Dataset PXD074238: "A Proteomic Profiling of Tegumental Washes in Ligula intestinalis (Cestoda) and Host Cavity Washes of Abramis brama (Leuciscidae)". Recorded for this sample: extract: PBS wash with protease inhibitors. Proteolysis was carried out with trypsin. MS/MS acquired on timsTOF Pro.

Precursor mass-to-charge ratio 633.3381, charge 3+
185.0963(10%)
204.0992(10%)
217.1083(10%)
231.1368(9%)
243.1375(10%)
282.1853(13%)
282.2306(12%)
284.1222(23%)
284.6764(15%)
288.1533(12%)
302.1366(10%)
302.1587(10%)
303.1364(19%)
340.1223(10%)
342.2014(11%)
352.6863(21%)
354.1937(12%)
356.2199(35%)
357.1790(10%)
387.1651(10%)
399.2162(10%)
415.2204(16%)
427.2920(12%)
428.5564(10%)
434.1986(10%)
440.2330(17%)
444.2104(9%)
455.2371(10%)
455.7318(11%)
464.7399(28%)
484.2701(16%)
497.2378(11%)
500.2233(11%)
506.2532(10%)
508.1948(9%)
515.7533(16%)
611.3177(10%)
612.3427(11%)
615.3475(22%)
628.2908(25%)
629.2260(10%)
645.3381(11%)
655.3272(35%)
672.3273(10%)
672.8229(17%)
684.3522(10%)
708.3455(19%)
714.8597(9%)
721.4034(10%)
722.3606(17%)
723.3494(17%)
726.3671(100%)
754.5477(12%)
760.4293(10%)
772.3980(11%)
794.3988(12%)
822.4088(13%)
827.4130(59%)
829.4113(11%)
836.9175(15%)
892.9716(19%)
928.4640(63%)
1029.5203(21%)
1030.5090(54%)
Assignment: IIEVVDSITTTAQSHQR
Confidence in the match: 99%
Modifications: none; Chemical formula: C80H136N24O29; Explained intensity: 44%; Bonds covered: 10 of 16; Residues the ladder does not order: I2-E3, D6-I8, Q13-S14, H15-R17
Peak identities:
* 726.3671 = y6
* 928.4640 = y8
* 827.4130 = y7
* 356.2199 = b3
* 655.3272 = y5
* 464.7399 = y8++
* 1029.5203 = y9
* 708.3455 = y6-H2O
* 892.9716 = y16++
* 440.2330 = y3
* 722.3606 = y13++
* 672.8229 = y12++
* 415.2204 = internal-VDSI
* 342.2014 = internal-IEV
* 455.7318 = y8-H2O++
* 302.1366 = internal-VDS
* 506.2532 = y9-H2O++